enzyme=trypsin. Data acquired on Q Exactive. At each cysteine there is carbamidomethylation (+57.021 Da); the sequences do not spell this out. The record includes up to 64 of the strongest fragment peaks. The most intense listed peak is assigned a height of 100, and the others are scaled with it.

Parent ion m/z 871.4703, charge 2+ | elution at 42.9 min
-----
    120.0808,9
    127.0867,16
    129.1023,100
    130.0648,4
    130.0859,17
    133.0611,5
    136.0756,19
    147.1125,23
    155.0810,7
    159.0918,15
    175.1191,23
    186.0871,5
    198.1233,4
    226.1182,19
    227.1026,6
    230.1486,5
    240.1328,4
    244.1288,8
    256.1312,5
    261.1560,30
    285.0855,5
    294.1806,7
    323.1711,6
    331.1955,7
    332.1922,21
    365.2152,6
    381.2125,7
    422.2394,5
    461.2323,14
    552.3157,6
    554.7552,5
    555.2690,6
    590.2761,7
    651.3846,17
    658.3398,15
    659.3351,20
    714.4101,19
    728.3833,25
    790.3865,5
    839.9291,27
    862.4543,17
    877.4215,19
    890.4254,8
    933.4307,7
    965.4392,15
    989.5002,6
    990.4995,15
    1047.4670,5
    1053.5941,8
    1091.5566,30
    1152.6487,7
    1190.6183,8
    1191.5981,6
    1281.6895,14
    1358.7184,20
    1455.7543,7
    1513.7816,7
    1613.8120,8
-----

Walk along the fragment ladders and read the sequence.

A neutral mass of 1740.926 Da follows from the precursor at m/z 871.4703 with charge 2+.

Start at 19.018 (water plus a proton) and follow the y series from the C-terminus:
y1 147.1125: +128.0947 = K
y2 261.1560: +114.0435 = N
y3 332.1922: +71.0362 = A
y4 461.2323: +129.0401 = E
y5 590.2761: +129.0438 = E
y7 790.3865: +200.1104 = perhaps L/I + S, or T + V (order unknown)
y8 877.4215: +87.0350 = S
y9 990.4995: +113.0780 = L/I
y10 1091.5566: +101.0571 = T
y11 1190.6183: +99.0617 = V
y13 1358.7184: +168.1001 = perhaps A + P (order unknown)
y14 1455.7543: +97.0359 = P
y16 1613.8120: +158.0577 = perhaps A + S, or G + T (order unknown)
Going from the last y ion to the whole peptide (MH+): 128.12 = K

The b ions, taken from the N-terminus, build up from a proton (1.007):
b2 230.1486: +229.1413 = perhaps K + T (order unknown)
b? 552.3157: +322.1671 = a gap that this step does not resolve
b? 651.3846: +99.0689 = V
b? 1053.5941: +402.2095 = a gap that this step does not resolve
b? 1152.6487: +99.0546 = V
b? 1281.6895: +129.0408 = E

b 230.1486 plus y 1613.8120 differs from the neutral mass plus two protons by 101.02 = T
b 230.1486 plus y 1455.7543 differs from the neutral mass plus two protons by 57.04 = G
b 1053.5941 plus y 790.3865 differs from the neutral mass plus two protons by 101.04 = T

So far the sequence reads KTGP{168.1001}VTLSTVEEANK, with masses in place of the unread parts. I and L are not distinguished.

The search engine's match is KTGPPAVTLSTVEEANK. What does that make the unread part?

PA accounts for the 168.1001 gap (calc. 168.090).
Peptide mass: 1740.926 Da (calculated).

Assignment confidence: confident, 99%
Peak assignments: 129.1023 [y(1)-H2O], 261.1560 [y(2)], 1091.5566 [y(10)], 728.3833 [y(14)(2+)], 147.1125 [y(1)], 332.1922 [y(3)], 1358.7184 [y(13)], 877.4215 [y(8)], 130.0859 [y(1)-NH3], 862.4543 [precursor-H2O(2+)], 651.3846 [b(7)], 127.0867 [GP-CO internal], 990.4995 [y(9)], 461.2323 [y(4)], 1281.6895 [b(13)], 244.1288 [y(2)-NH3], 1613.8120 [y(16)], 1190.6183 [y(11)], 1053.5941 [b(11)], 1152.6487 [b(12)], 1455.7543 [y(14)], 590.2761 [y(5)], 155.0810 [GP internal], 323.1711 [GPPA internal], 365.2152 [PPAV internal], 552.3157 [b(6)], 790.3865 [y(7)], 230.1486 [b(2)], 186.0871 [AN internal]